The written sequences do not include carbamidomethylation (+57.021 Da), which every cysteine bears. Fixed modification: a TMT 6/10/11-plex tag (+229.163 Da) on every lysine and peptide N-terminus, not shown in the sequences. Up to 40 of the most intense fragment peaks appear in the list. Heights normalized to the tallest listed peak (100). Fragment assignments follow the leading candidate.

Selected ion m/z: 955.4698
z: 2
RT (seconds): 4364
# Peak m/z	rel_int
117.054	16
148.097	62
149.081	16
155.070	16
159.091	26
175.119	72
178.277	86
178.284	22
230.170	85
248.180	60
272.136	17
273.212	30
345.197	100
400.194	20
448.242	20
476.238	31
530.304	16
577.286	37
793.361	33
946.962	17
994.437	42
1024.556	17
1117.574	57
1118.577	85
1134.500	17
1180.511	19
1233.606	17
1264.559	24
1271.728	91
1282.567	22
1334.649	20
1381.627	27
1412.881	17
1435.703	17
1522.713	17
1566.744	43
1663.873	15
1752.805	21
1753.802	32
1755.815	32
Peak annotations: 175.119: y1, 530.304: y4, 1117.574: y10, 345.197: b1, 476.238: b2, 577.286: b3, 793.361: b5, 994.437: b8, 1180.511: b9, 272.136: y2-NH3, 400.194: y3-NH3, 448.242: a2, 946.962: prec-NH3²⁺, 159.091: imm W, 230.170: cleaved tag
ID: DMTTDSGGWTVIQNR, confident
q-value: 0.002 | Neutral mass: 1908.925 Da | Stretches of unproven order: T4-D5, S6-G8, T10-V11, I12-N14

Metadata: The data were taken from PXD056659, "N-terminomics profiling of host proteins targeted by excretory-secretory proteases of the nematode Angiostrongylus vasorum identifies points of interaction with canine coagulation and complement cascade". Species listed for the study: Canis lupus familiaris and Angiostrongylus vasorum. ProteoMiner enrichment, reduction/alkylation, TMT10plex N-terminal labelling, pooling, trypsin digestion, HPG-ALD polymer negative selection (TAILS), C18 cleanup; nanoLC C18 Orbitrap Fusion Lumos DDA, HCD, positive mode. Recorded for this sample: material: plasma (citrate); health: healthy; tmt channels: Angiostrongylus vasorum ESP-treated and PBS control, 5 dogs each; extract: post-polymer N-terminal peptides (TAILS). Digestion was done with trypsin. Peptides were fragmented with HCD and the spectra were recorded on Orbitrap Fusion Lumos.